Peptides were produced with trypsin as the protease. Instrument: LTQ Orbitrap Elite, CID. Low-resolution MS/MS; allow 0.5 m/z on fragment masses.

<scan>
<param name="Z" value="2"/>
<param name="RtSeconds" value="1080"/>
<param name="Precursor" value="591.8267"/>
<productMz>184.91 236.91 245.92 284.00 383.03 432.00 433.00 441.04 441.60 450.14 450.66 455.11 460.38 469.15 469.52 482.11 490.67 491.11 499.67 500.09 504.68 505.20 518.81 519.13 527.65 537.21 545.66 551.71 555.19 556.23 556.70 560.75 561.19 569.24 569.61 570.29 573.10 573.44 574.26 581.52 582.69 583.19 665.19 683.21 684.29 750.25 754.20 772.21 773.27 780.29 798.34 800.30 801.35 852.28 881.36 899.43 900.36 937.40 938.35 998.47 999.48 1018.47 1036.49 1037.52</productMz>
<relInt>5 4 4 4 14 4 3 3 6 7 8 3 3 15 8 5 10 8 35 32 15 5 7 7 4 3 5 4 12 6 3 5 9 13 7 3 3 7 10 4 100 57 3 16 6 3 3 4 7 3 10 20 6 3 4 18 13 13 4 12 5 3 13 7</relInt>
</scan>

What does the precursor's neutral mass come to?
Result 1181.639 Da; calc: (m/z − 1.00728) × 2.

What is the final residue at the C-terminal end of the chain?
Lysine (K)

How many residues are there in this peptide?
The peptide has 11 residues.

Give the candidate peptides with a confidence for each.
{"ALVTDKGDHVK": "high, 99%"}

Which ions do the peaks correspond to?
y3	383.03
y5	555.19
y6	683.21
y7	798.34
y8	899.43
y8++	450.14
y9	998.47
y9++	499.67
b8	800.30
b9	937.40
b9++	469.15
b10	1036.49
y5-H2O	537.21
y7-H2O	780.29
y8-H2O	881.36
y9-H2O++	490.67
b5-H2O	482.11
b10-H2O	1018.47
p-H2O++	582.69
y6 M+1	684.29
b8 M+1	801.35
y8 M+1	900.36
b9 M+1	938.35
y9 M+1	999.48
b10 M+1	1037.52

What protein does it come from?
Translation initiation factor IF-2 (infB, A0AAE2SYS8, Rhizobium leguminosarum), residues 636 to 646; the same sequence is also encoded elsewhere (other genes: 1).

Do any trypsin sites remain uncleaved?
Cleavage did not occur after K6; the total is 1.

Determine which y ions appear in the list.
y3, y5, y6, y7, y8 and y9.